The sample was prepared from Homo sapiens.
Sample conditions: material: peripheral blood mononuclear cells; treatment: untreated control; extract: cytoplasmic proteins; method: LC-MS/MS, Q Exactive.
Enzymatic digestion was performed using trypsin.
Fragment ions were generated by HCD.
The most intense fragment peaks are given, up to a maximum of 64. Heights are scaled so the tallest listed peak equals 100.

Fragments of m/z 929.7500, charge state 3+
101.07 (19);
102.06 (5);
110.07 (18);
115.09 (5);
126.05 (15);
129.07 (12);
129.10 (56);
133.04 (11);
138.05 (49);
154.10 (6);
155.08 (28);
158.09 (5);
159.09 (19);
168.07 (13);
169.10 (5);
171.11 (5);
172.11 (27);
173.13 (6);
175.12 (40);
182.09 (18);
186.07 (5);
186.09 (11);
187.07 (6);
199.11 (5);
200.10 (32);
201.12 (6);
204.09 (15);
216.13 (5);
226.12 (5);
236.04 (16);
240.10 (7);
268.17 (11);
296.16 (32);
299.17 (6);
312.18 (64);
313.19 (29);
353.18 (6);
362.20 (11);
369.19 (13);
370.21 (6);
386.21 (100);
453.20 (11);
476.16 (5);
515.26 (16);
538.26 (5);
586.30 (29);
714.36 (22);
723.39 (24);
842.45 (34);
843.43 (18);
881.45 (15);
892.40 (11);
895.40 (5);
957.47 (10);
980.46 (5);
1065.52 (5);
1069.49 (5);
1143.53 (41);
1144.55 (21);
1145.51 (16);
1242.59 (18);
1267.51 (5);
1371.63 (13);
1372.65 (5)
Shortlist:
#1 QALGQGGEEQAC(+57.02)WEVGEDKQAEPGGR as its M+1 isotope (0.80)
#2 QALGQGGEEQ(+0.98)AC(+57.02)WEVGEDKQAEPGGR (0.05)
#3 anything else (0.15)
Protein: Rho GTPase-activating protein 30 (ARHGAP30, Q7Z6I6)
Interpreted peaks (best match): 101.07 is a1; 102.06 is imm(E); 133.04 is imm(C(cam)); 155.08 is int PG; 158.09 is y1-NH3; 159.09 is imm(W); 171.11 is int LG; 172.11 is a2; 175.12 is y1; 182.09 is b2-H2O; 186.09 is int GQ; 187.07 is int GE; 200.10 is b2; 296.16 is b3-NH3; 299.17 is int LGQ; 313.19 is b3; 353.18 is b4-NH3; 369.19 is y4-NH3; 370.21 is b4; 386.21 is y4; 476.16 is int C(+57.02)WE; 515.26 is y5; 538.26 is b6-NH3; 586.30 is y6; 714.36 is y7; 842.45 is y8; 957.47 is y9; 1069.49 is b11; 1143.53 is y11